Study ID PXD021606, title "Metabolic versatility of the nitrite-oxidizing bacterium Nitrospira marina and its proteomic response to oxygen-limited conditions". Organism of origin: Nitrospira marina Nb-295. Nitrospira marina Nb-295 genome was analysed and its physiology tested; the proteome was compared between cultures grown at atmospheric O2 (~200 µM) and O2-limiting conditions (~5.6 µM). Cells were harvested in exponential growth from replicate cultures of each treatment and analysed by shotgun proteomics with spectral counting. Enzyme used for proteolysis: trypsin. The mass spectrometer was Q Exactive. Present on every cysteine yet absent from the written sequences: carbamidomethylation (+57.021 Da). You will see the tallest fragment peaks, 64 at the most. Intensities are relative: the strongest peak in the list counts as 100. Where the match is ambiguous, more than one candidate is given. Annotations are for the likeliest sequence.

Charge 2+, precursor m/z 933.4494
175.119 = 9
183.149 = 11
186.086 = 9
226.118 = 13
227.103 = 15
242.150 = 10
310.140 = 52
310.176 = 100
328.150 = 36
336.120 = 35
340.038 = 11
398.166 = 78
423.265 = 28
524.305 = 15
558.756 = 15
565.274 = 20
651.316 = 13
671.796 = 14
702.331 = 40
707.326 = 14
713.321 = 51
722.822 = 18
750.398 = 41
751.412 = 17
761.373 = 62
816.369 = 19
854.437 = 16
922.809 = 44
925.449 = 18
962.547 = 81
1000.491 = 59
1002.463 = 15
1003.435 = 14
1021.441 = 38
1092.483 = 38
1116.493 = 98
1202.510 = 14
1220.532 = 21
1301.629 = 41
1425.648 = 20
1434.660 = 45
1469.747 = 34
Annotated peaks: none made
Best candidate: not identified